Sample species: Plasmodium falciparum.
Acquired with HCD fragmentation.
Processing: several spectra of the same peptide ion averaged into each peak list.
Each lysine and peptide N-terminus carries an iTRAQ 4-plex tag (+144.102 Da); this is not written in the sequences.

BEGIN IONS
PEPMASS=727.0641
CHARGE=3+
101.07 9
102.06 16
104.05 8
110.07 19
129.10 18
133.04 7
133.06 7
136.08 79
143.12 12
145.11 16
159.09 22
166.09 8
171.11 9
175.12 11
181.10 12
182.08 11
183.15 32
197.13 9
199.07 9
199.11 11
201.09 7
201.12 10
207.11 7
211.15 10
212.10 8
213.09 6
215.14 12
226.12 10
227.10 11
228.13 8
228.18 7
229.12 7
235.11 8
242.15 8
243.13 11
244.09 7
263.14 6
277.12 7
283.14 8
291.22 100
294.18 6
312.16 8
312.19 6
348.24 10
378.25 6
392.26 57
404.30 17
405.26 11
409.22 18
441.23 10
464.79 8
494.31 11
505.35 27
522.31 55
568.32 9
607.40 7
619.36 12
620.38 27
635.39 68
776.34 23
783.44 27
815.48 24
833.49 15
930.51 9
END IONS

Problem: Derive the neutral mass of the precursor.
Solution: 2178.170 Da, from (m/z − 1.00728) × 3.

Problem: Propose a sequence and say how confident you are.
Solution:
1. TYILPTLESSFYDITK, 0.99

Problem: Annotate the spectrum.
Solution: 291.22 (y_1 +K) | 392.26 (y_2 +T) | 505.35 (y_3 +I) | 620.38 (y_4 +D) | 783.44 (y_5 +Y) | 930.51 (y_6 +F) | 409.22 (b_2 +TY) | 522.31 (b_3 +I) | 635.39 (b_4 +L) | 833.49 (b_6 +PT) | 815.48 (b_6-H2O) | 494.31 (a_3) | 607.40 (a_4) | 171.11 (int(PT-CO)) | 181.10 (int(PT-H2O)) | 183.15 (int(LP-CO)) | 197.13 (int(TL-H2O)) | 199.11 (int(PT)) | 201.12 (int(DI-CO)) | 207.11 (int(SF-CO)) | 211.15 (int(LP)) | 215.14 (int(TL)) | 229.12 (int(DI)) | 235.11 (int(SF)) | 243.13 (int(LE)) | 294.18 (int(LPT-H2O)) | 312.19 (int(LPT)) | 441.23 (int(PTLE)) | 102.06 (imm E) | 136.08 (imm Y) | 145.11 (intact tag)

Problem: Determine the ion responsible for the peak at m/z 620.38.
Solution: m/z 620.38 is y_4: the last 4 residues (DITK), charge 1+.

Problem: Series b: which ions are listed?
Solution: b2, b3, b4 and b6.

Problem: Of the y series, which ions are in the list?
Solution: y1, y2, y3, y4, y5 and y6.